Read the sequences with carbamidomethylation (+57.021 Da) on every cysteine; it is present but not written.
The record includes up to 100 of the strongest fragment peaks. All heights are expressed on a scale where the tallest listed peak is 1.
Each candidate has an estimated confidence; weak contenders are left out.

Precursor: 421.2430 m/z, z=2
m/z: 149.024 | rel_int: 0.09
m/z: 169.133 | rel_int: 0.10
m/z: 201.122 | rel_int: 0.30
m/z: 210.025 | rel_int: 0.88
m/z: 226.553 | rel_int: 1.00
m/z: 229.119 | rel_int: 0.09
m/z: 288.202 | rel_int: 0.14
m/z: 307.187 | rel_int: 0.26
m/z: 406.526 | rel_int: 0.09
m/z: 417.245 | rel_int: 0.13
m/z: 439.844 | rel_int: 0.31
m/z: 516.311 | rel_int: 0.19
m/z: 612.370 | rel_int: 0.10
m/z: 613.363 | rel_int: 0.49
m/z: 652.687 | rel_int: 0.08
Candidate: DLPEVLR
Confidence: 0.35
Other contenders: VEPVELR - 0.20
More than one sequence is compatible with the scan.
Interpreted peaks for the leading candidate:
- y2, 288.202
- y4, 516.311
- y5, 613.363
- y5^2+, 307.187
- b2, 229.119
- a2, 201.122

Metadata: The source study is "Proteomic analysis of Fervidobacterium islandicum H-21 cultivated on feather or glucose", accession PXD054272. Organism of origin: Fervidobacterium islandicum. Conditions of this sample: strain: H-21; genome: CP126499. The peptides result from digestion with trypsin. MS used: Orbitrap Exploris 480.